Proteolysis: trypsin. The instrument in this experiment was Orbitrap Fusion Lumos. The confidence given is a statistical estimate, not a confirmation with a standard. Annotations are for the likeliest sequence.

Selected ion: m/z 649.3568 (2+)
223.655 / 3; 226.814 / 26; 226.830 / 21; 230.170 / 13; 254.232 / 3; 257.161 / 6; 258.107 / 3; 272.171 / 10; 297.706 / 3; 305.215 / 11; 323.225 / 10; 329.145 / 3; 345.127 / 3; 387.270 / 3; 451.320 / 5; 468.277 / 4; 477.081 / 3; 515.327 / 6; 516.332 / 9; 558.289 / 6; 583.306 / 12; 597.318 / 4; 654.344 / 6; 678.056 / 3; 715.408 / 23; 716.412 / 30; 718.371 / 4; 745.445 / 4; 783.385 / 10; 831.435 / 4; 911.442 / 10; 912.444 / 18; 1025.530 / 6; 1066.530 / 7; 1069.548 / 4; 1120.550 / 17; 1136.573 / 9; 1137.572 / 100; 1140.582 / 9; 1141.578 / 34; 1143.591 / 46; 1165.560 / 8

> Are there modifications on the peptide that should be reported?
Reportable modification: yes; a TMTpro tag on the N-terminus.

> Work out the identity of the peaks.
m/z 257.16: y2-NH3
m/z 305.22: intact tag
m/z 387.27: y3
m/z 468.28: b1
m/z 515.33: y4
m/z 583.31: b2
m/z 654.34: b3
m/z 715.41: y6
m/z 783.39: b4
m/z 911.44: b5

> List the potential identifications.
{"[+304.2071]-YDAEQIVR": 0.99}

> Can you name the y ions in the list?
y3, y4 and y6.